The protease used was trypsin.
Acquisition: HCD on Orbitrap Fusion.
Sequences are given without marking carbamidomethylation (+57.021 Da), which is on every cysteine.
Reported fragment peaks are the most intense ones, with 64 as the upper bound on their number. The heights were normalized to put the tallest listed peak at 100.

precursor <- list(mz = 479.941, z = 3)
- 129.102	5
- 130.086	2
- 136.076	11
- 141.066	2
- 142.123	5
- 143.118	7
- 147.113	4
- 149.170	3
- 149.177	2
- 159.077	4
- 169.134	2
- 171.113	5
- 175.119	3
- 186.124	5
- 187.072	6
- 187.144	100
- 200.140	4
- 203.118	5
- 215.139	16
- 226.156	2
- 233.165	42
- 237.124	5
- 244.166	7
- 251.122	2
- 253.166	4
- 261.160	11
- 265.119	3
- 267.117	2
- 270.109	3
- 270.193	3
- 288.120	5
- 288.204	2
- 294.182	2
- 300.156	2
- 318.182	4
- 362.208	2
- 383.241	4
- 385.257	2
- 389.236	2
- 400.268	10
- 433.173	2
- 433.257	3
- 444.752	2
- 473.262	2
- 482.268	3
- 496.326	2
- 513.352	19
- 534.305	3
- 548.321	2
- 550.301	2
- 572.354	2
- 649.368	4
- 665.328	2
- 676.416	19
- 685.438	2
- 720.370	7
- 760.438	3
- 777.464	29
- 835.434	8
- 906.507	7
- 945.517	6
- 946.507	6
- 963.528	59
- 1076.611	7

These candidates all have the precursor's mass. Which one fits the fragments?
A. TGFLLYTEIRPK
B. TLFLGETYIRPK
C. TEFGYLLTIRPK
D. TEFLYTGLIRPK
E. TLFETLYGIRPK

Answer: B (TLFLGETYIRPK). Match counts for b and y ions: 6 for A, 13 for B, 4 for C, 4 for D and 7 for E.

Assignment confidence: 99%
What each peak is: y1-H2O = 129.102 | y1-NH3 = 130.086 | imm Y = 136.076 | int. LG-CO = 143.118 | y1 = 147.113 | int. GE-CO = 159.077 | int. LG = 171.113 | int. GE = 187.072 | a2 = 187.144 | b2 = 215.139 | y2-H2O = 226.156 | int. LF-CO = 233.165 | int. TY-CO = 237.124 | y2 = 244.166 | int. LF = 261.160 | int. TY = 265.119 | int. GET-H2O = 270.109 | int. IR = 270.193 | int. GET = 288.120 | int. LGE = 300.156 | int. FLG = 318.182 | b3 = 362.208 | y3-NH3 = 383.241 | y6++ = 389.236 | y3 = 400.268 | int. YIR = 433.257 | y7-H2O++ = 444.752 | y8-H2O++ = 473.262 | y8++ = 482.268 | y4-NH3 = 496.326 | y4 = 513.352 | int. TYIR = 534.305 | y5 = 676.416 | y6-NH3 = 760.438 | y6 = 777.464 | y7 = 906.507 | y8-H2O = 945.517 | y8-NH3 = 946.507 | y8 = 963.528 | y9 = 1076.611